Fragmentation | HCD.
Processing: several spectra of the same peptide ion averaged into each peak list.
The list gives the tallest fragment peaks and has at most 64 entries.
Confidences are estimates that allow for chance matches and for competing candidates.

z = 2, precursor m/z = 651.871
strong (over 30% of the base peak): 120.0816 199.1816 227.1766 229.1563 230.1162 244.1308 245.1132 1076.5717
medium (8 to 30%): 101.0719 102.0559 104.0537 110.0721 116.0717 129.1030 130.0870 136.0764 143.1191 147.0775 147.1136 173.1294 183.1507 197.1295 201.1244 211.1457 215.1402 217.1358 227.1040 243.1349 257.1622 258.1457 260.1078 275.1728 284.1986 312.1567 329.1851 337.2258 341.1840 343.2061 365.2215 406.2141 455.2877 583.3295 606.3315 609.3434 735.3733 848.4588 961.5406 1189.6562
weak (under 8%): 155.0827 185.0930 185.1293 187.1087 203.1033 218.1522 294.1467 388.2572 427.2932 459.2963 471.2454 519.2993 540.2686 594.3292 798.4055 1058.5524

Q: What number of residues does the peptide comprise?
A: Length: 11 residues.

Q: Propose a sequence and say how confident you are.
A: ILDLLESIMQK
Certainty: 99%
Not ruled out: -

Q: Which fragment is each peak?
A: 101.0719 [imm(Q)], 102.0559 [imm(E)], 104.0537 [imm(M)], 129.1030 [y1-H2O], 130.0870 [y1-NH3], 147.1136 [y1], 199.1816 [a2], 227.1766 [b2], 257.1622 [y2-H2O], 258.1457 [y2-NH3], 275.1728 [y2], 406.2141 [y3], 427.2932 [a4], 455.2877 [b4], 471.2454 [internal DLLE], 519.2993 [y4], 606.3315 [y5], 735.3733 [y6], 848.4588 [y7], 961.5406 [y8], 1058.5524 [y9-H2O], 1076.5717 [y9], 1189.6562 [y10]